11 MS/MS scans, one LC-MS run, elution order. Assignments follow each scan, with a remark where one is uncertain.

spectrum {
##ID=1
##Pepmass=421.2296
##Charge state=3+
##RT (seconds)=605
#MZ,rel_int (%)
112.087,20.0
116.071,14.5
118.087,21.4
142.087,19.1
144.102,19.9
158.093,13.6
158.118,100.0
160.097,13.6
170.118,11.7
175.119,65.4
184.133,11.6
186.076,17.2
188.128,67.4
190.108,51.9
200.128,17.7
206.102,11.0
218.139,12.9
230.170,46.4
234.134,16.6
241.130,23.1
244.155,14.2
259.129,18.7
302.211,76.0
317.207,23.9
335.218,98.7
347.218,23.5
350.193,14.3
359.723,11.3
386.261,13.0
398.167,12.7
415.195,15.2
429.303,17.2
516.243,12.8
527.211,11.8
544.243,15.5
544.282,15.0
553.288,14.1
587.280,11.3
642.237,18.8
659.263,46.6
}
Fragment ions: imm R-NH3 (112.087) | y1-NH3+ (158.093) | y1+ (175.119) | whole tag (230.170) | y3++ (302.211) | y4++ (359.723) | b3-NH3+ (398.167) | b3+ (415.195) | a4+ (516.243) | b4-NH3+ (527.211) | b4+ (544.243) | b7++ (544.282) | y7++ (553.288) | b5-NH3+ (642.237) | b5+ (659.263)
Likeliest peptide: REEEDAK(+229.16)R
Confidence: confident, 98%

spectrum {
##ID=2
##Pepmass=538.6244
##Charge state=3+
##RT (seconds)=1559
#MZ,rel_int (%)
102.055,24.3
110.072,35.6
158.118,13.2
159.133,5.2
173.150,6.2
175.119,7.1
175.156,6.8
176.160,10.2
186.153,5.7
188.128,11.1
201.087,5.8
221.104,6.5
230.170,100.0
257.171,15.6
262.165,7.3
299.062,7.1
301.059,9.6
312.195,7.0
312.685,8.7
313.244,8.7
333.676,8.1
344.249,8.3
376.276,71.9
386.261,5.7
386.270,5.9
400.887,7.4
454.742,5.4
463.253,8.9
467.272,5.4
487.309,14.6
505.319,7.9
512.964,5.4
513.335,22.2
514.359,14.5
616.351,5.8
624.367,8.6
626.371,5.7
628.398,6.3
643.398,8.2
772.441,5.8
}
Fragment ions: imm E (102.055) | whole tag (230.170) | y1+ (376.276) | b1+ (386.270) | b5++ (454.742) | y2-H2O+ (487.309) | y2+ (505.319) | b3+ (628.398)
Likeliest peptide: (+229.16)-RLEELNSEK(+229.16) with a calcium ion in place of two protons (+37.947 Da); the site is not settled
Confidence: fairly confident, 90%

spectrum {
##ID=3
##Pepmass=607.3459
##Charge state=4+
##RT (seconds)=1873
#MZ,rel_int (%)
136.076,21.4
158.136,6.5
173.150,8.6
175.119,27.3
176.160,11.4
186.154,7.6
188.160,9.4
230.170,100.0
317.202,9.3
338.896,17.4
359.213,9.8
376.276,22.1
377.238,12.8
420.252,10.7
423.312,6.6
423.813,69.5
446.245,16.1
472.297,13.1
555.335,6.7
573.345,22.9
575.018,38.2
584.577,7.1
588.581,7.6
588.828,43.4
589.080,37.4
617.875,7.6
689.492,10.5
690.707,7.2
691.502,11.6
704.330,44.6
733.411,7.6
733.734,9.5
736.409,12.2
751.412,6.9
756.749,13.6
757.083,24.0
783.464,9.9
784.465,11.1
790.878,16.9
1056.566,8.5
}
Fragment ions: whole tag (230.170) | b1+ (317.202) | y1+ (376.276) | y3++ (423.813) | b2+ (446.245) | y9+++ (575.018) | y7++ (617.875) | b4+ (704.330) | b10++ (790.878)
Likeliest peptide: (+229.16)-SEE(+14.02)DMK(+229.16)GSEDLK(+229.16)K(+229.16)
Confidence: leaning, 70%
Lower-ranked matches: (+229.16)-SEED(+14.02)MK(+229.16)GSEDLK(+229.16)K(+229.16) [doubtful, 15%]

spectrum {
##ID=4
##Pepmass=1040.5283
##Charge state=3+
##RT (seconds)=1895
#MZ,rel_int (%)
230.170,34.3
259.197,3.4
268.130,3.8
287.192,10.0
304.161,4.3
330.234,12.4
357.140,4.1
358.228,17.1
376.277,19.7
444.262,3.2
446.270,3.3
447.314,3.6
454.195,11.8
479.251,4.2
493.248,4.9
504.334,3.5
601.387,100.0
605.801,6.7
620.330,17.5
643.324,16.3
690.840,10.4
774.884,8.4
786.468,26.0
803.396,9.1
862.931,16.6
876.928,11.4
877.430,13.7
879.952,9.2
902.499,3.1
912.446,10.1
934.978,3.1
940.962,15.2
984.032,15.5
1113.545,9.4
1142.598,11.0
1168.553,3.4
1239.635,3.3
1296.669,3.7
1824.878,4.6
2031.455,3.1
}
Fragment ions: whole tag (230.170) | a1+ (259.197) | int. GPP(+15.99) (268.130) | b1+ (287.192) | a2+ (330.234) | int. AP(+15.99)GD (357.140) | b2+ (358.228) | y1+ (376.277) | y2+ (447.314) | int. PP(+15.99)GAD (454.195) | b8++ (493.248) | y3+ (504.334) | y4+ (601.387) | b11++ (605.801) | y11++ (620.330) | b5+ (643.324) | b13++ (690.840) | b15++ (774.884) | y6+ (786.468) | b16++ (803.396) | b17++ (876.928) | b17++ isotope (877.430) | b18++ (912.446) | b19++ (940.962) | b10+ (1113.545) | y10+ (1142.598) | y11+ (1239.635) | y12+ (1296.669)
Likeliest peptide: (+229.16)-GAP(+15.99)GDRGEAGPP(+15.99)GPAGFAGPP(+15.99)GADGQPGAK(+229.16)
Confidence: leaning, 70%

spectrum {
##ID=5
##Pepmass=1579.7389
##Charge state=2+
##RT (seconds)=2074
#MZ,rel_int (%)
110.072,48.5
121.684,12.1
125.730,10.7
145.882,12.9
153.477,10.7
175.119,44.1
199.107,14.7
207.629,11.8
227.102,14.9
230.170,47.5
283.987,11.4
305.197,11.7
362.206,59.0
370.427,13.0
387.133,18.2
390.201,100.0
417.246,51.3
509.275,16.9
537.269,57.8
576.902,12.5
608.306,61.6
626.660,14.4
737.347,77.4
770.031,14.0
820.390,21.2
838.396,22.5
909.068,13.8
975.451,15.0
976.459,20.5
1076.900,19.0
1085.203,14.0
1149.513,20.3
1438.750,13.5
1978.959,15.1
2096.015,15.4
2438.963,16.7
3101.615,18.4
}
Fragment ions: imm H (110.072) | y1+ (175.119) | int. PE-CO (199.107) | int. PE (227.102) | whole tag (230.170) | a1+ (362.206) | int. PEC(+57.02) (387.133) | b1+ (390.201) | y3+ (417.246) | a2+ (509.275) | b2+ (537.269) | b3+ (608.306) | b4+ (737.347) | b5-H2O+ (820.390) | b5+ (838.396) | b6+ (975.451) | b6+ isotope (976.459) | y11+ (1149.513)
Likeliest peptide: (+229.16)-C(+57.02)FAETHPEC(+57.02)LQHVAVSSGSGQNDLER as its M+1 isotope
Confidence: fairly confident, 90%
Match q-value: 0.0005

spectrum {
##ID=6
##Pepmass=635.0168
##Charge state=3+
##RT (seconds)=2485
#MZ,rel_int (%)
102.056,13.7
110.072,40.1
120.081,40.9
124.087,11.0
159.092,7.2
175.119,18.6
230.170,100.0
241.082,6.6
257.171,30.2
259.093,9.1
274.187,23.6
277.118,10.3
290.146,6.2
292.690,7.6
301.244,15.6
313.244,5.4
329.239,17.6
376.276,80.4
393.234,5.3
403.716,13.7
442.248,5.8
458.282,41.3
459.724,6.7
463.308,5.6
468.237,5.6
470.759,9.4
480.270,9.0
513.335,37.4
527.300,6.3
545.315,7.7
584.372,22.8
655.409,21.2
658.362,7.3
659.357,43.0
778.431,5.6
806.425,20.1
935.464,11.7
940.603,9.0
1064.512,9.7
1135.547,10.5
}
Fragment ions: imm E (102.056) | imm H (110.072) | imm F (120.081) | whole tag (230.170) | int. EE-H2O (241.082) | y2++ (257.171) | int. EE (259.093) | int. FE (277.118) | y3++ (292.690) | y1+ (376.276) | b4++ (403.716) | b1+ (458.282) | b5-NH3++ (459.724) | b5++ (468.237) | y2+ (513.335) | b2-H2O+ (527.300) | b2+ (545.315) | y3+ (584.372) | y4+ (655.409) | b3+ (659.357) | a4+ (778.431) | b4+ (806.425) | b5+ (935.464) | b6+ (1064.512) | b7+ (1135.547)
Likeliest peptide: (+229.16)-K(+100.02)SNFEEALAAHK(+229.16)
Confidence: fairly confident, 90%
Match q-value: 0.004

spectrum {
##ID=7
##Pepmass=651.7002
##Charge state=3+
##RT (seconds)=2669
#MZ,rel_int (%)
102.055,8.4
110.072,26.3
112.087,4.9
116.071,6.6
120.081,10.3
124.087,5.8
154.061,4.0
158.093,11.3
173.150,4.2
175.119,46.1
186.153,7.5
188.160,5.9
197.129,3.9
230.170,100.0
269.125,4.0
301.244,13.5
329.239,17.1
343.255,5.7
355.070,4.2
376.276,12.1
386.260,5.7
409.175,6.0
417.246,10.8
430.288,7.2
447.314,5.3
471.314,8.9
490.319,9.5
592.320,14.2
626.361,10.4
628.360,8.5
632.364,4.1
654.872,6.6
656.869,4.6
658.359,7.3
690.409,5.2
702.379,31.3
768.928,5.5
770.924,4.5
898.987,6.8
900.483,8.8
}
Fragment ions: imm E (102.055) | imm R-NH3 (112.087) | imm F (120.081) | y1-NH3+ (158.093) | y1+ (175.119) | whole tag (230.170) | a1+ (301.244) | b1+ (329.239) | y3+ (417.246) | b2+ (430.288) | b6++ (626.361) | b3+ (632.364) | b7++ (654.872) | y6+ (702.379) | b9++ (768.928)
Likeliest peptide: (+229.16)-VTW(+15.99)FK(+229.16)DGVEIER
Confidence: fairly confident, 90%
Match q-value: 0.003

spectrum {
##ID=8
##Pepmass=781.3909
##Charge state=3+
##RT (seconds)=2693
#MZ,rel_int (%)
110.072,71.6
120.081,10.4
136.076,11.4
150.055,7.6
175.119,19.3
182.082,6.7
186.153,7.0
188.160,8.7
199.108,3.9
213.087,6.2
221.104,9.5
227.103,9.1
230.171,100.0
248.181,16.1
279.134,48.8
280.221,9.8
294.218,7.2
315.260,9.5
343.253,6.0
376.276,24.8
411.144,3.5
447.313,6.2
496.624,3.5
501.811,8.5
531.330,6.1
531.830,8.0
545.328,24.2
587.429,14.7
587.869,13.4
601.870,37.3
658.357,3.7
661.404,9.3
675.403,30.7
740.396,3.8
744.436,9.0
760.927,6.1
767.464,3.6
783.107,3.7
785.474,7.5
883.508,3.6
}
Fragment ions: imm H (110.072) | imm F (120.081) | imm Y (136.076) | y1+ (182.082) | int. EP-CO (199.108) | int. EP (227.103) | whole tag (230.171) | y2+ (279.134) | b1++ (294.218) | b5++ (501.811) | b6++ (545.328) | b1+ (587.429) | b7++ (601.870) | b8++ (675.403)
Likeliest peptide: (+229.16)-K(+229.16)PFGNSLFHM(+15.99)EDGEPY
Confidence: leaning, 80%
Lower-ranked matches: (+229.16)-K(+229.16)PFGNSLFH(+15.99)MEDGEPY [doubtful, 5%]

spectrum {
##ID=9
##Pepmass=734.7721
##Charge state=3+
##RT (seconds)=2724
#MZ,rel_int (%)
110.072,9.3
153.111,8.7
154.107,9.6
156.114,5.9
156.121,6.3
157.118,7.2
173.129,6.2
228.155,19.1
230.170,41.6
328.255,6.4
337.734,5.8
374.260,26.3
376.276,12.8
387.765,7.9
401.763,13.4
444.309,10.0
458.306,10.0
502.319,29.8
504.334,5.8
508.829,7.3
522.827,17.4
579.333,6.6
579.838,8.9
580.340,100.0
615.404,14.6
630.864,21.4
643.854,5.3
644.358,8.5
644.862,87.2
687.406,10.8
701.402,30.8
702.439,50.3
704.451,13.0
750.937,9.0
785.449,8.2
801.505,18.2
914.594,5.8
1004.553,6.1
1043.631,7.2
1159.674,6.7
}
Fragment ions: none made
Likeliest peptide: no confident match

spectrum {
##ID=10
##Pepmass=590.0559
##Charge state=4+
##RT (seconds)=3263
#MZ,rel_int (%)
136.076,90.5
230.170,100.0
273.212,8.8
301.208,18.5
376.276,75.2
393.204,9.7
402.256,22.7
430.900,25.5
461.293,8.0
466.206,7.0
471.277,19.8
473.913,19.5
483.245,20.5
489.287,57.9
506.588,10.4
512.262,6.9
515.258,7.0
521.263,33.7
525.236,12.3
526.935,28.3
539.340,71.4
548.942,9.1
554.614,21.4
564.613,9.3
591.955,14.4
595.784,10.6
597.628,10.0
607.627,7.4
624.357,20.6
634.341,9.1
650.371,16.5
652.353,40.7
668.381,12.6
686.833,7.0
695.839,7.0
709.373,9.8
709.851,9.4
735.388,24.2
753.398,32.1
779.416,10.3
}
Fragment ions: imm Y (136.076) | whole tag (230.170) | a1+ (273.212) | b1+ (301.208) | y1+ (376.276) | b2+ (402.256) | a3+ (461.293) | y5-NH3++ (466.206) | b3-H2O+ (471.277) | b3+ (489.287) | y2+ (539.340) | y7++ (595.784) | a4+ (624.357) | b4-H2O+ (634.341) | b4+ (652.353) | y9-H2O++ (686.833) | y9++ (695.839) | b5-H2O+ (735.388) | b5+ (753.398)
Likeliest peptide: (+229.16)-ATSYTITSLIENQEYK(+229.16) plus a calcium ion in place of two protons (+37.947 Da), site not determined
Confidence: fairly confident, 90%

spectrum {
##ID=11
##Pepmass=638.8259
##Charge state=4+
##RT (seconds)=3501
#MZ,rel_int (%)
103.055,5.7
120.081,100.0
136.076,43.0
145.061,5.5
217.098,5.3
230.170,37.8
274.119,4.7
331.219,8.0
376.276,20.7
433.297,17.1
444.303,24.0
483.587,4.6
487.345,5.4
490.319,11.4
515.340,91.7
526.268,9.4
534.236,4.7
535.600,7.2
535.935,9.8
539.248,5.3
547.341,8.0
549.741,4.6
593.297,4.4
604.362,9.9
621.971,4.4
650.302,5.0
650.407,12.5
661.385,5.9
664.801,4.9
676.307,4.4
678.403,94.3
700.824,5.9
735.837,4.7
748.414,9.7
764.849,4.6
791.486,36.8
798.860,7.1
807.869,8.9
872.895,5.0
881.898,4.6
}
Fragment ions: imm F (120.081) | imm Y (136.076) | int. SG (145.061) | whole tag (230.170) | b1+ (331.219) | y1+ (376.276) | y2+ (433.297) | b2+ (444.303) | a3+ (487.345) | y3+ (490.319) | b3+ (515.340) | y4+ (547.341) | y10-NH3++ (549.741) | y5+ (604.362) | a4+ (650.407) | y6+ (661.385) | y13++ (664.801) | b4+ (678.403) | y15++ (735.837) | y7+ (748.414) | b5+ (791.486) | y17-H2O++ (798.860) | y17++ (807.869) | y18-NH3++ (872.895)
Likeliest peptide: (+229.16)-TLAYLFSGAAAAAEAESGGGGGK(+229.16) plus a potassium ion in place of a proton (+37.956 Da), site not determined
Confidence: fairly confident, 90%

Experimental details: Organism of origin: Mus musculus. Sample details: strain: C57BL/6 background; material: tibialis anterior muscle; health: mixed: healthy and Duchenne muscular dystrophy models; time: 16 weeks of age; multiplexed genotypes: wild type, mdx, mdx52 (3 mice each); fraction: IEF fraction 69. The proteins had been digested by trypsin. Fragmentation was carried out by HCD, with Q Exactive as the instrument.